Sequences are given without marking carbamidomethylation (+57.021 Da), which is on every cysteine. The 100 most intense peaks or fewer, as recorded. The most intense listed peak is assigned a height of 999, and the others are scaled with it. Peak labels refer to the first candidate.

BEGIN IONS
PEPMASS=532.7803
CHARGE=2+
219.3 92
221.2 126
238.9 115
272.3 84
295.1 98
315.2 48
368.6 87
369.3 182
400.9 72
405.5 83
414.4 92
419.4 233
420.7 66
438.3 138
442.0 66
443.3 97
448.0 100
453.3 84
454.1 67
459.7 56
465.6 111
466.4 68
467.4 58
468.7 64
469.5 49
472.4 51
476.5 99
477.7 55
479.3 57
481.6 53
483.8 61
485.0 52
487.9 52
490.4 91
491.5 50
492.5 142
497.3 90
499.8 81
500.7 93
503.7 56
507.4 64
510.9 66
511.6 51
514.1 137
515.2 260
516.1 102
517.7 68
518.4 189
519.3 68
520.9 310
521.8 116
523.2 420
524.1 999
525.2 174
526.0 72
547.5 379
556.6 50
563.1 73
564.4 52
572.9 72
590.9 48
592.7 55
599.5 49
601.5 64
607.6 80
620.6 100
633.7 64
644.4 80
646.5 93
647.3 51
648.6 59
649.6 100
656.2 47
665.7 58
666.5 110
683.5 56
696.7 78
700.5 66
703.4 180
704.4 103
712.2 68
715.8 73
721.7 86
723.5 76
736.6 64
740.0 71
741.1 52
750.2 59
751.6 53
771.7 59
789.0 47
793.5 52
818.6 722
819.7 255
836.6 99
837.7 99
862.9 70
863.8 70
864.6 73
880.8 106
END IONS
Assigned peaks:
* 272.3 = y2
* 419.4 = y3
* 547.5 = y4
* 703.4 = y6
* 818.6 = y7
* 518.4 = b5
* 793.5 = b7
* 219.3 = a2
* 490.4 = a5
* 646.5 = y5 or b6
* 524.1 = p-H2O^2
* 519.3 = b5 isotope
* 704.4 = y6 isotope
* 819.7 = y7 isotope
Candidates: {"VFDGVQFPR": 0.99}
Modified residues: none; Formula: C50H73N13O13; Theoretical neutral mass: 1063.5451 Da; Explained intensity: 32%; Backbone bonds with an ion: 5 of 8; Order not fixed by the main ion series: V1-F2, G4-V5, P8-R9

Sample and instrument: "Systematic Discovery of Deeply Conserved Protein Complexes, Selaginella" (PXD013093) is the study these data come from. Source organism: Selaginella moellendorffii. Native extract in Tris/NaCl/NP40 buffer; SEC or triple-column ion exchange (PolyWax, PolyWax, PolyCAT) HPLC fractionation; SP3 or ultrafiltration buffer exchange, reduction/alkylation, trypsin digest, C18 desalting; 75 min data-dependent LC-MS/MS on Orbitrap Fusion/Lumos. Sample conditions: run type: fraction series; material: green tissue; extract: native protein extract, size exclusion chromatography; fraction: SEC fraction 30. The sample was digested using trypsin. The mass spectrometer was Orbitrap Fusion Lumos. Expect fragment mass errors of up to 0.5 m/z.